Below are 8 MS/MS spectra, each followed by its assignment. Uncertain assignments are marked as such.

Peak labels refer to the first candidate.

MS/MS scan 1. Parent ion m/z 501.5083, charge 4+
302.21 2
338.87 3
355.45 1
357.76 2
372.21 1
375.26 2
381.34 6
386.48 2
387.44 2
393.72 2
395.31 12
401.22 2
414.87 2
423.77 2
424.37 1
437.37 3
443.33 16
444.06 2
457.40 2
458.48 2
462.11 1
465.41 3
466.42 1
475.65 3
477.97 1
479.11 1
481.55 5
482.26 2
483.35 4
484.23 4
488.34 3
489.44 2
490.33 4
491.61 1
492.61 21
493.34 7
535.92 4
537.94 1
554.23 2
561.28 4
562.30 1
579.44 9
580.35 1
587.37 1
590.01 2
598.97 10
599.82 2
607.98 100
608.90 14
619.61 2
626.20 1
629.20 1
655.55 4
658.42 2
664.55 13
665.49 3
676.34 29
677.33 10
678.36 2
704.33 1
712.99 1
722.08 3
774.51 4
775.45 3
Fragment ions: 554.23 (y4), 492.61 (y8 2+), 535.92 (y9 2+ +S), 579.44 (y10 2+ +S), 607.98 (y11 2+ +G), 664.55 (y12 2+ +I), 722.08 (y13 2+ +D), 375.26 (b3 +KFV), 490.33 (b4 +D), 561.28 (b5 +A), 676.34 (b6 +D), 395.31 (b7 2+ +I), 598.97 (y11-H2O 2+), 562.30 (b5 isotope), 677.33 (b6 isotope)
Peptide candidates:
* KFVDADIGSSVSKDPYFK [99%]
Mods: none; Theoretical neutral mass: 2002.0048 Da; Precursor error: -0.3 ppm; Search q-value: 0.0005; Order taken from the database: K1-V3, V11-D14, P15-K18

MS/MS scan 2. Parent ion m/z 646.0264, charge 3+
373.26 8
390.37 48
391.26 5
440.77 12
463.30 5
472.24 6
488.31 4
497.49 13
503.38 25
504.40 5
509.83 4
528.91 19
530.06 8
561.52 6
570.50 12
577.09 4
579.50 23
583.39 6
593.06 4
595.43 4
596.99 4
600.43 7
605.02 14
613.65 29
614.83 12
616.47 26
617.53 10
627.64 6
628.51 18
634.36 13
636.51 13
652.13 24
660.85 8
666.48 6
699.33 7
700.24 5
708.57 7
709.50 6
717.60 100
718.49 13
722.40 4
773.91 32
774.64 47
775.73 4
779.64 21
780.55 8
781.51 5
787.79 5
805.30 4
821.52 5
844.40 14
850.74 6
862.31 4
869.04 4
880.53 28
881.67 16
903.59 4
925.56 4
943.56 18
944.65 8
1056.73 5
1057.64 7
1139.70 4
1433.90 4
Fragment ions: 390.37 (y3 +NEK), 503.38 (y4 +L), 616.47 (y5 +L), 779.64 (y6 +Y), 880.53 (y7 +T), 440.77 (y7 2+), 497.49 (y8 2+ +I), 844.40 (b8), 943.56 (b9 +V), 1056.73 (b10 +I), 528.91 (b10 2+), 579.50 (b11 2+ +T), 660.85 (b12 2+ +Y), 1433.90 (b13 +L), 717.60 (b13 2+), 773.91 (b14 2+ +L), 373.26 (y3-NH3), 595.43 (y10-H2O 2+), 925.56 (b9-H2O), 463.30 (b9-H2O 2+), 1139.70 (b11-H2O), 570.50 (b11-H2O 2+), 652.13 (b12-H2O 2+), 708.57 (b13-H2O 2+), 391.26 (y3 isotope), 504.40 (y4 isotope), 617.53 (y5 isotope), 780.55 (y6 isotope), 881.67 (y7 isotope), 944.65 (b9 isotope)
Peptide candidates:
* ITIQSSVDVITYLLNEK [70%]
* LTIQSSVDVITYLLNEK [30%]

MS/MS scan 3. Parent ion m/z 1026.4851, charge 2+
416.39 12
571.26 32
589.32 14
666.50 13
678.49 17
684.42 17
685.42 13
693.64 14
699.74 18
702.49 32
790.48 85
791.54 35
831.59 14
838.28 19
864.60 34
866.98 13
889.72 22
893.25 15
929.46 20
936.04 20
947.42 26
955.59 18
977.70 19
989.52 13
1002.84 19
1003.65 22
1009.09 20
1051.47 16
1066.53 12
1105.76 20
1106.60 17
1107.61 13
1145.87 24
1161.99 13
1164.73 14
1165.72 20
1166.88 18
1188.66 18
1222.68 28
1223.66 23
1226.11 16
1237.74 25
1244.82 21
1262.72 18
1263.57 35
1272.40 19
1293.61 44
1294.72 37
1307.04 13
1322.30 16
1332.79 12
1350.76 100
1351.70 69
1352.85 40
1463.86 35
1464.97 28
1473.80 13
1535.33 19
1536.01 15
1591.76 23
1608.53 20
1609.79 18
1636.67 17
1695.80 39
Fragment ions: 678.49 (y6), 864.60 (y8 +DA), 977.70 (y9 +L), 1105.76 (y10 +Q), 1293.61 (y12 +GM), 1350.76 (y13 +G), 1463.86 (y14 +I), 589.32 (b6), 702.49 (b7 +I), 947.42 (b10 +GGM), 1188.66 (b12 +QL), 1695.80 (b17), 571.26 (b6-H2O), 684.42 (b7-H2O), 929.46 (b10-H2O), 1591.76 (b16-NH3), 1106.60 (y10 isotope), 1294.72 (y12 isotope), 1351.70 (y13 isotope), 1464.97 (y14 isotope)
Peptide candidates:
* DDEASAIGGMQLDASFSPIK [90%]
Mods: none; Theoretical neutral mass: 2050.9517 Da; Precursor error: +1.9 ppm; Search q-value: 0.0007; Order taken from the database: D1-A6, G9-M10, D13-A14, S15-S17, P18-K20

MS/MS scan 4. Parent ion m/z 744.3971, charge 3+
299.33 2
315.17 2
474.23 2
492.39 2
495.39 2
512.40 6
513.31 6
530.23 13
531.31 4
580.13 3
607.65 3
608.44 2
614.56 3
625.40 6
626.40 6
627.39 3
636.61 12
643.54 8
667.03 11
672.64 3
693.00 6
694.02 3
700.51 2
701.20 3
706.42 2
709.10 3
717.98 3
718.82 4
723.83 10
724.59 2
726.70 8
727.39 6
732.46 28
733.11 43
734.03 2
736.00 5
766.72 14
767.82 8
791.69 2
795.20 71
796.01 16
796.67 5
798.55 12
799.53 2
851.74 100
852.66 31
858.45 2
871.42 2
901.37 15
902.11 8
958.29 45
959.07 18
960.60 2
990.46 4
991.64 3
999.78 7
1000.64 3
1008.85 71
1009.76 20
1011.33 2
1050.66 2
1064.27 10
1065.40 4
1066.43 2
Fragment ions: 614.56 (y5), 798.55 (y7 +PS), 636.61 (y13 2+), 693.00 (y14 2+ +I), 766.72 (y15 2+ +F), 795.20 (y16 2+ +G), 851.74 (y17 2+ +I), 901.37 (y18 2+ +V), 958.29 (y19 2+ +N), 1008.85 (y20 2+ +T), 530.23 (b5), 643.54 (b6 +I), 700.51 (b7 +G), 960.60 (b9 +FI), 667.03 (y20-H2O 3+), 512.40 (b5-H2O), 626.40 (b6-NH3), 531.31 (b5 isotope), 627.39 (b6-NH3 isotope), 799.53 (y7 isotope)
Peptide candidates:
* NTTNVIGFIGGSSGKPSPITQR [99%]
Mods: none; Theoretical neutral mass: 2230.1706 Da; Precursor error: -0.5 ppm; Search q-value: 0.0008; Order taken from the database: N1-T2, G10-K15, P16-S17, P18-R22

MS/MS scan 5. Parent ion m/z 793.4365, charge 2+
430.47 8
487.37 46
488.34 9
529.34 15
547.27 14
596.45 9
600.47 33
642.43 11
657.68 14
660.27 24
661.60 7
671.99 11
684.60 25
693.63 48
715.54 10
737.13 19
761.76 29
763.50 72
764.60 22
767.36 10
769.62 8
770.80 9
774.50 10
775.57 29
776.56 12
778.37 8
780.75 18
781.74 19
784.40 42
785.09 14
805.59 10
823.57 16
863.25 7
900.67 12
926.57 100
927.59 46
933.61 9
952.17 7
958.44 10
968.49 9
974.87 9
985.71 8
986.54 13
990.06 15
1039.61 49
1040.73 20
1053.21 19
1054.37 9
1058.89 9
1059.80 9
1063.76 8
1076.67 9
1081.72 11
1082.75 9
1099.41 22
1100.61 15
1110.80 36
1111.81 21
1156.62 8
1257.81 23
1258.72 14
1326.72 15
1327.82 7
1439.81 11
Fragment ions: 430.47 (y4), 487.37 (y5 +G), 600.47 (y6 +I), 763.50 (y7 +Y), 926.57 (y8 +Y), 1039.61 (y9 +L), 1110.80 (y10 +A), 1257.81 (y11 +M[Oxidation]), 693.63 (y12 2+ +Q), 737.13 (y13 2+ +S), 547.27 (b5), 660.27 (b6 +L), 823.57 (b7 +Y), 986.54 (b8 +Y), 1099.41 (b9 +I), 1156.62 (b10 +G), 1326.72 (b12 +GI), 1439.81 (b13 +I), 529.34 (b5-H2O), 642.43 (b6-H2O), 968.49 (b8-H2O), 1081.72 (b9-H2O), 784.40 (prec-H2O 2+), 488.34 (y5 isotope), 764.60 (y7 isotope), 927.59 (y8 isotope), 1040.73 (y9 isotope), 1082.75 (b9-H2O isotope), 1111.81 (y10 isotope), 1258.72 (y11 isotope), 1327.82 (b12 isotope)
Peptide candidates:
* LSQM[Oxidation]ALYYIGGIIK [99%]
Mods: oxidation on M4; Theoretical neutral mass: 1584.8586 Da; Precursor error: -0.1 ppm; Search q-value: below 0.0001; Order taken from the database: G11-I12

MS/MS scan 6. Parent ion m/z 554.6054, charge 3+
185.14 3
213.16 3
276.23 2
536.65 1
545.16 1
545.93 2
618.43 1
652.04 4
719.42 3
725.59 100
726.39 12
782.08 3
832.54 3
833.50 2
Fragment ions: 652.04 (y12 2+), 725.59 (y13 2+ +F), 782.08 (y14 2+ +I), 213.16 (b2 +VI), 185.14 (a2)
Peptide candidates:
* VIFDDTAHDVVDTSK [90%]
Mods: none; Theoretical neutral mass: 1660.7944 Da; Precursor error: -0.0 ppm; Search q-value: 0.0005; Order taken from the database: D4-K15

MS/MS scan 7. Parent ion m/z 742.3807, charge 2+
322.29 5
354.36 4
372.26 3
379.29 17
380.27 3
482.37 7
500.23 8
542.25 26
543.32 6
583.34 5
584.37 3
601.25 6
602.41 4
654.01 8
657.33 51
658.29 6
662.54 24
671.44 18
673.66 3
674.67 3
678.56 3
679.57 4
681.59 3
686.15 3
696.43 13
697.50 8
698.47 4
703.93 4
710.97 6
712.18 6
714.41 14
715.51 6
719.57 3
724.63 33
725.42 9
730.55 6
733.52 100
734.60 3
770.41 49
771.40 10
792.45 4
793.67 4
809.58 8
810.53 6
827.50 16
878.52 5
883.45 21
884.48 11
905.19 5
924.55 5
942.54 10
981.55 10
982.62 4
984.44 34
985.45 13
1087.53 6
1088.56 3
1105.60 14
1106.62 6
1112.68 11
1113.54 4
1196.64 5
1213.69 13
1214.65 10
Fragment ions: 322.29 (y2 +FR), 379.29 (y3 +G), 542.25 (y4 +Y), 657.33 (y5 +D), 770.41 (y6 +L), 883.45 (y7 +I), 984.44 (y8 +T), 1112.68 (y9 +Q), 1213.69 (y10 +T), 671.44 (y11 2+ +Q), 372.26 (b4), 500.23 (b5 +Q), 601.25 (b6 +T), 714.41 (b7 +I), 827.50 (b8 +L), 942.54 (b9 +D), 1105.60 (b10 +Y), 1196.64 (y10-NH3), 662.54 (y11-H2O 2+), 482.37 (b5-H2O), 583.34 (b6-H2O), 696.43 (b7-H2O), 809.58 (b8-H2O), 924.55 (b9-H2O), 1087.53 (b10-H2O), 733.52 (prec-H2O 2+), 380.27 (y3 isotope), 543.32 (y4 isotope), 658.29 (y5 isotope), 715.51 (b7 isotope), 771.40 (y6 isotope), 884.48 (y7 isotope), 985.45 (y8 isotope), 1106.62 (b10 isotope), 1113.54 (y9 isotope), 1214.65 (y10 isotope)
Peptide candidates:
* AAQTQTILDYGFR [99%]
Mods: none; Theoretical neutral mass: 1482.7467 Da; Precursor error: +0.1 ppm; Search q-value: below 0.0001; Order taken from the database: F12-R13

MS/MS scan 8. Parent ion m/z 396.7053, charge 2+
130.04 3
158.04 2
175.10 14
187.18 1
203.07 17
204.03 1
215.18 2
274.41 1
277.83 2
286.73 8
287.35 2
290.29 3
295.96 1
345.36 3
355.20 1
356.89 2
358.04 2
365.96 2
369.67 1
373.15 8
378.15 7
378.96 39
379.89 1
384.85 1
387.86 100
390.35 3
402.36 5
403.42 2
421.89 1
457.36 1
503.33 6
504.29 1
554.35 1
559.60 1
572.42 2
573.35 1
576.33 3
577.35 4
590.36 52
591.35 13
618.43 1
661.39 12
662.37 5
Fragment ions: 345.36 (y3 +AVR), 402.36 (y4 +G), 503.33 (y5 +T), 590.36 (y6 +S), 661.39 (y7 +A), 203.07 (b2 +MA), 290.29 (b3 +S), 572.42 (y6-H2O), 286.73 (y6-H2O 2+), 373.15 (b4-H2O), 175.10 (a2 or y1), 387.86 (prec-H2O 2+), 403.42 (y4 isotope), 504.29 (y5 isotope), 591.35 (y6 isotope), 662.37 (y7 isotope)
Peptide candidates:
* MASTGAVR [99%]
Mods: none; Theoretical neutral mass: 791.3960 Da; Precursor error: +0.1 ppm; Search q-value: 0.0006; Order taken from the database: A6-R8

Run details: Organisms in this study: Bathymodiolus thermophilus and Bathymodiolus azoricus. Sample details: material: gill tissue. Proteins were digested with trypsin. Expect fragment mass errors of up to 0.5 m/z.